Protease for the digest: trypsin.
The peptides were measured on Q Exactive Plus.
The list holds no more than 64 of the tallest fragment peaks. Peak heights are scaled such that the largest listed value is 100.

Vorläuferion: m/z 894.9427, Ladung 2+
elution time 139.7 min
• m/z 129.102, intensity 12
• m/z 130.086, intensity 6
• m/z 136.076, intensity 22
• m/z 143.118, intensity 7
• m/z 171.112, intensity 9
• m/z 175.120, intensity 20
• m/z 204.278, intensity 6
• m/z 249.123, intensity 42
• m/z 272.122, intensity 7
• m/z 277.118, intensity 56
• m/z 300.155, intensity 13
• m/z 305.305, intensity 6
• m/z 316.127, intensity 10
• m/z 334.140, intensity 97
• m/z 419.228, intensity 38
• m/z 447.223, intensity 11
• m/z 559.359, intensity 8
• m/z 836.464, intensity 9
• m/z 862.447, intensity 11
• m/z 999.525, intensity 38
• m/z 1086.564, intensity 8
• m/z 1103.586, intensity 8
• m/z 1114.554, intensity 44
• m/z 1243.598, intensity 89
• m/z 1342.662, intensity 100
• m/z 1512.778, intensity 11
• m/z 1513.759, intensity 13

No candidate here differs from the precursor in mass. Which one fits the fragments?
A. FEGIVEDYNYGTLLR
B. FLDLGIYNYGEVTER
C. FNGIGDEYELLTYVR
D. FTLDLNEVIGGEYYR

Option A: FEGIVEDYNYGTLLR. Matching the b and y ions to the spectrum gives 11 for A, 2 for B, 1 for C and 2 for D.

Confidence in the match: 99%
Peak labels:
mz,ion
136.076,Y immonium
143.118,int GI-28
171.112,int GI
175.120,y1
249.123,a2
277.118,b2
300.155,int EGI
316.127,b3-18
334.140,b3
419.228,a4
447.223,b4
559.359,y5
836.464,y7
999.525,y8
1114.554,y9
1243.598,y10
1342.662,y11
1512.778,y13